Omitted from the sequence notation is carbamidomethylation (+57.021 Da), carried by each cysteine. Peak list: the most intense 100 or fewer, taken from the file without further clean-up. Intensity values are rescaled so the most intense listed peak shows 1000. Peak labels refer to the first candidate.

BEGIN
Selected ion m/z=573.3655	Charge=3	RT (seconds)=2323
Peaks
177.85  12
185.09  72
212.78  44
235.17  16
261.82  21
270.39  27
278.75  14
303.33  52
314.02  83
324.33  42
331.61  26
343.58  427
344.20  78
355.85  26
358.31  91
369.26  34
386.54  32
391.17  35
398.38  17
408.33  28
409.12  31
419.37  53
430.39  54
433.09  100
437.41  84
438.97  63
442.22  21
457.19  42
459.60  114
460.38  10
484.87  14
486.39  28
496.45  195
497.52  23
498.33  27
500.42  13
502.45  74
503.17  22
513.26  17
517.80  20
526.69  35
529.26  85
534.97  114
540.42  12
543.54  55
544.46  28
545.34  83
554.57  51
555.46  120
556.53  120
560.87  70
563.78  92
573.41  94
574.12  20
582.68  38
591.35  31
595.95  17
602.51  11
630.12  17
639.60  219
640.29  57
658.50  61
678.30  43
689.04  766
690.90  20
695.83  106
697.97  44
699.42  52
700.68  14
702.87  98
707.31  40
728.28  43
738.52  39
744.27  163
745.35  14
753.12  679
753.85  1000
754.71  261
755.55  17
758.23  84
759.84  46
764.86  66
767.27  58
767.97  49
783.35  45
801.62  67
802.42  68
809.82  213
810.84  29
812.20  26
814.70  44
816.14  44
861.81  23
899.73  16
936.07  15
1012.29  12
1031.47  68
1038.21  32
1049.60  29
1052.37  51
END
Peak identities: 419.37 is y7++; 1049.60 is y9 +LV; 639.60 is y11++ +LD; 689.04 is y12++ +V; 753.85 is y13++ +E; 809.82 is y14++ +L
Match: VLEVLDLVGLKHKVR [98%]
Chemical formula: C79H140N22O20
Calculated mass: 1717.0614 Da
Explained intensity: 28%
Backbone bonds with an ion: 6 of 14
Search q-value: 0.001
Organism: Trichococcus patagoniensis
Observed mass: 1717.075 Da
Order taken from the database: L5-D6, L7-V8, G9-R15

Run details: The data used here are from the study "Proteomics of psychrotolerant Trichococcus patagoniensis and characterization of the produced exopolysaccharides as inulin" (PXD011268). The sample is from Trichococcus patagoniensis. Sample details: strain: DSM 18806T; material: cells; treatment: growth at 0 °C; extract: French press lysate, in-gel tryptic digest; fraction: gel slice d. Digestion enzyme: trypsin. The instrument in this experiment was LTQ Orbitrap; ions were fragmented by CID. Low-resolution MS/MS; allow 0.5 m/z on fragment masses.